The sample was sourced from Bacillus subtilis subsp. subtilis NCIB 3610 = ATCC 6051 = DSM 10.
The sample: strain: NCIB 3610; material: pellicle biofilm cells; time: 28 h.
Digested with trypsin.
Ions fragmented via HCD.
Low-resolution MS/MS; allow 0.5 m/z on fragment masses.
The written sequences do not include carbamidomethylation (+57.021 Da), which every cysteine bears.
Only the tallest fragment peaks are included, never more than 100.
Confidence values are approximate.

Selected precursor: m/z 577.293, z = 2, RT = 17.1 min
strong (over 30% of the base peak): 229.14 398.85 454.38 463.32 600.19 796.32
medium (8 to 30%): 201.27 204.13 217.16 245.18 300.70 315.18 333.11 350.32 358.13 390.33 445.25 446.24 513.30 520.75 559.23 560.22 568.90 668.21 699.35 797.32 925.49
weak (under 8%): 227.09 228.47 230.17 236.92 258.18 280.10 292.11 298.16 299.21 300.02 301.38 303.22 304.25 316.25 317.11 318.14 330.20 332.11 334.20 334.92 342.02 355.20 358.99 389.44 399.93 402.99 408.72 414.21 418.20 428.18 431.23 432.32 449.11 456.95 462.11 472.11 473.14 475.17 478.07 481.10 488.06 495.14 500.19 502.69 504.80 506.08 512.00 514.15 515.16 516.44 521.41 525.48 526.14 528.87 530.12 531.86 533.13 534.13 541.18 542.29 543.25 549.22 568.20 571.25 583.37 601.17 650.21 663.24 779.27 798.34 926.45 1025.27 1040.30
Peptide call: LDEPVHCRK, probability 99%
Chemical formula: C48H80N16O15S; Calculated monoisotopic mass: 1152.5710 Da; Explained intensity: 54%; Source protein: Putative aminopeptidase YhfE (yhfE, O07603); Organism: Bacillus subtilis; Observed mass: 1152.571 Da; Residues the ladder does not order: H6-C7, R8-K9
What each peak is: 303.22 [y2 +RK]; 600.19 [y4 +HC]; 300.70 [y4^2]; 699.35 [y5 +V]; 350.32 [y5^2]; 796.32 [y6 +P]; 398.85 [y6^2]; 925.49 [y7 +E]; 520.75 [y8^2 +D]; 229.14 [b2 +LD]; 358.13 [b3 +E]; 445.25 [y3-18]; 454.38 [y7-18^2]; 330.20 [a3]; 463.32 [y3 or y7^2]; 358.99 [b3 M+1]; 601.17 [y4 M+1]; 797.32 [y6 M+1]; 926.45 [y7 M+1]